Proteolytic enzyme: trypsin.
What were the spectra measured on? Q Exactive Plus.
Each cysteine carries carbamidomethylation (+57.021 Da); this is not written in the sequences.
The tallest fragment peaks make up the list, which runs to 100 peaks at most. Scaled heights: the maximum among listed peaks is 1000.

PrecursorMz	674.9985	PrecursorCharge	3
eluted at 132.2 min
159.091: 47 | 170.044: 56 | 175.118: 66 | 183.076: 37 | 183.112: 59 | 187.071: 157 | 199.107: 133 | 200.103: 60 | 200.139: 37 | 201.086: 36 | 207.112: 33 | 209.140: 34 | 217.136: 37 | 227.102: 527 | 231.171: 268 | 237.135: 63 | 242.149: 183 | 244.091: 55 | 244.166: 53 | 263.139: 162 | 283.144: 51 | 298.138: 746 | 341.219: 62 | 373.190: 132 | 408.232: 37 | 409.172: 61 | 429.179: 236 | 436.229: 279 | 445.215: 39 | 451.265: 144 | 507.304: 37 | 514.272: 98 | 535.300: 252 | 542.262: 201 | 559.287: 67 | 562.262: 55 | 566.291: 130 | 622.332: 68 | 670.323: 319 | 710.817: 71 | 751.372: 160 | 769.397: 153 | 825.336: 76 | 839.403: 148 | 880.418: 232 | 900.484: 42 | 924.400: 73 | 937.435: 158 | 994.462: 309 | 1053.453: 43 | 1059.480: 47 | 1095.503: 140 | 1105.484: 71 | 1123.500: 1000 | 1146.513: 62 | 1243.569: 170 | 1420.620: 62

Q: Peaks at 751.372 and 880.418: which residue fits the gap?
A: The match is glutamate (E): gap 129.046, residue mass 129.043.

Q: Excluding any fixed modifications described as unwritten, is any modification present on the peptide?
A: No, none.

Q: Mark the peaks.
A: y(2) = 231.171 | y(8) = 900.484 | b(2) = 200.103 | b(4) = 436.229 | b(5) = 535.300 | b(6) = 622.332 | b(7) = 751.372 | b(8) = 880.418 | b(9) = 937.435 | b(10) = 994.462 | b(11) = 1123.500 | b(11)(2+) = 562.262 | b(14) = 1420.620 | b(14)(2+) = 710.817 | y(3)-H2O = 341.219 | b(2)-NH3 = 183.076 | b(11)-H2O = 1105.484 | a(4) = 408.232 | a(5) = 507.304 | a(11) = 1095.503 | int(EGG) = 244.091 | int(PEA) = 298.138 | int(MLQ) = 373.190 | int(PEAM) = 429.179 | int(PEAML) = 542.262 | int(PEAMLQ) = 670.323

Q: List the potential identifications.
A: AQVHVSEEGGEPEAMLQVL
Match confidence: 0.99

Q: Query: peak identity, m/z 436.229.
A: The peak at m/z 436.229 belongs to b(4), i.e. the first 4 residues (AQVH), charge 1+.

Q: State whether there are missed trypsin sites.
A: None present.